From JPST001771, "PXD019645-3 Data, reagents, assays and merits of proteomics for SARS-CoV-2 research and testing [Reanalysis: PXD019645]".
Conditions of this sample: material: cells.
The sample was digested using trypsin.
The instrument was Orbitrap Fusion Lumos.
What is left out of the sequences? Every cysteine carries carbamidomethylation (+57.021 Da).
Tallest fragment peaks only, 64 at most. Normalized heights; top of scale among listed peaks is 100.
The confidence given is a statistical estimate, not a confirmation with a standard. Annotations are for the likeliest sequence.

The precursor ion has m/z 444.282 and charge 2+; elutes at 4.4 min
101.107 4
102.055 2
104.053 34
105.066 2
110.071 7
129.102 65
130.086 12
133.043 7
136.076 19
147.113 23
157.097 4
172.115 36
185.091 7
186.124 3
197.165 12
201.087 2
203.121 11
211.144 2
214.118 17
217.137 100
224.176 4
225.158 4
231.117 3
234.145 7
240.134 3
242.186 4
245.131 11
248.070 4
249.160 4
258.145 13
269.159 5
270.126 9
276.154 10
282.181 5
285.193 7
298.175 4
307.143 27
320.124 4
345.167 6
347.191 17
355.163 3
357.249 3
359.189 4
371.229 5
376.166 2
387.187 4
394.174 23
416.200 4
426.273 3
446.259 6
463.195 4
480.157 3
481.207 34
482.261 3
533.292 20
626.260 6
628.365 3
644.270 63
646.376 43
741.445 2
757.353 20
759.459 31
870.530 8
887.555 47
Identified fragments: y1 +K (147.113), y2 +E (276.154), y3 +A (347.191), y4 +V (446.259), y5 +S (533.292), y6 +L (646.376), y7 +L (759.459), b2 +KL (242.186), b7 (741.445), b7++ (371.229), y1-H2O (129.102), y1-NH3 (130.086), y2-H2O (258.145), y6-H2O (628.365), b2-H2O (224.176), b2-NH3 (225.158), a1 (101.107), prec (887.555), int. SVAE (387.187), imm. E (102.055)
Candidate: KLLSVAEK (secure, 99%)
Modified residues: none | Calculated monoisotopic mass: 886.5488 Da | Explained intensity: 37% | Bonds covered: 7 of 7 | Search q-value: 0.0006